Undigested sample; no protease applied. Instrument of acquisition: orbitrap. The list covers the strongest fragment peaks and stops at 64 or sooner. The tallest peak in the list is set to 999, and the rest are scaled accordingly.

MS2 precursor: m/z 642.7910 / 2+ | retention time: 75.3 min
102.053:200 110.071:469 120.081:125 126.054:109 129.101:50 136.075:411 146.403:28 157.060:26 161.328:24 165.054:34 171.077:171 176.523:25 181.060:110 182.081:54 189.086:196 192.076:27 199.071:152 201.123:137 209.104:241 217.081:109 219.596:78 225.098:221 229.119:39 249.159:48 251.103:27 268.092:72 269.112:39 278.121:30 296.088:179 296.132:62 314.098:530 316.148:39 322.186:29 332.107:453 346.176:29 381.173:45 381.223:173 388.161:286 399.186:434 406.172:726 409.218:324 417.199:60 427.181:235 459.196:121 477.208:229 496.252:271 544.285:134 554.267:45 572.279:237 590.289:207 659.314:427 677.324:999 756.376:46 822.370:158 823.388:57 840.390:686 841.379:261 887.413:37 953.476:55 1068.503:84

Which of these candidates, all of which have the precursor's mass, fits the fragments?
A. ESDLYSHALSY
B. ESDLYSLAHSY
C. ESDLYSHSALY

It's B: ESDLYSLAHSY.

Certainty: confident, 99%
Matched peaks: y1 at 182.081, y2 at 269.112, y3 at 406.172, y4 at 477.208, y5 at 590.289, y6 at 677.324, y7 at 840.390, y8 at 953.476, y9 at 1068.503, b2 at 217.081, b3 at 332.107, y2-H2O at 251.103, y3-H2O at 388.161, y4-H2O at 459.196, y5-H2O at 572.279, y6-H2O at 659.314, y7-H2O at 822.370, b2-H2O at 199.071, b3-H2O at 314.098, b4-H2O at 427.181, a2 at 189.086, SL internal at 201.123, AH internal at 209.104, HS internal at 225.098, DL internal at 229.119, SDL internal at 316.148, LAH internal at 322.186, SLAH internal at 409.218, immonium H at 110.071, immonium Y at 136.075